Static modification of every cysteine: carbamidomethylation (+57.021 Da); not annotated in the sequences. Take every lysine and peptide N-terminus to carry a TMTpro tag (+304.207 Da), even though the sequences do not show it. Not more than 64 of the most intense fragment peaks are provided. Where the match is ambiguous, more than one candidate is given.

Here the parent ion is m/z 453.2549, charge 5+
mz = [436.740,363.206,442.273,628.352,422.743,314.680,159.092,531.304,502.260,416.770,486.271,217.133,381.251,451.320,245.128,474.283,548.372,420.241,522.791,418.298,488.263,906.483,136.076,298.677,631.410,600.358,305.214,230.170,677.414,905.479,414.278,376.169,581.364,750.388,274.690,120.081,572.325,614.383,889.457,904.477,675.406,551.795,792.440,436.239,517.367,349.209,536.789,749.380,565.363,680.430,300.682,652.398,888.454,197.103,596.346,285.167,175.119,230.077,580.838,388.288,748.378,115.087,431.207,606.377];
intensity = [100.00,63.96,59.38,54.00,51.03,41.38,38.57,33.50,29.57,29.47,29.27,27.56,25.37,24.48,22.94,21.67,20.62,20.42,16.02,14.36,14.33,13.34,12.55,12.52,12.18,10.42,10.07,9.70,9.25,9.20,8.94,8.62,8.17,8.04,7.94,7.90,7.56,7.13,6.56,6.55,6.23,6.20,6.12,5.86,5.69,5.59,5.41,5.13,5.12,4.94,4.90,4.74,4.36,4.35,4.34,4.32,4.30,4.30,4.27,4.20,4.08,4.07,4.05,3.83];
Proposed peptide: HWPFMVVNDAGRPK
Match confidence: 99%
Modifications: only the fixed ones
Elemental formula: C92[13C]14H162N24[15N]4O24S
Theoretical neutral mass: 2261.2389 Da
Precursor error: -0.3 ppm
Bond coverage: 12 of 13
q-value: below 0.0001
From protein: Heat shock cognate 71 kDa protein (HSPA8, P11142)
Protein positions: 89-102
Order not fixed by the main ion series: G11-R12
Ions assigned: 436.740 = b4^2, 363.206 = b3^2, 442.273 = b1, 628.352 = b2, 314.680 = b2^2, 159.092 = imm W, 531.304 = y7^2, 502.260 = b5^2, 416.770 = y5^2, 217.133 = internal PF-CO, 381.251 = y4^2, 451.320 = y1, 245.128 = internal PF, 474.283 = y6^2, 548.372 = y2, 522.791 = y7-NH3^2, 600.358 = a2, 305.214 = cleaved tag, 414.278 = a1, 376.169 = internal PFM, 274.690 = y2^2, 120.081 = imm F, 572.325 = y8-NH3^2, 551.795 = b6^2, 285.167 = internal AGR, 230.077 = internal ND, 580.838 = y8^2, 431.207 = internal WPF

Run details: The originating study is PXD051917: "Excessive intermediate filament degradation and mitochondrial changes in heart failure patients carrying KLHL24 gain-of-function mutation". Biological source: Homo sapiens. Digest: trypsin. Acquisition details: instrument Orbitrap Exploris 480, fragmentation HCD.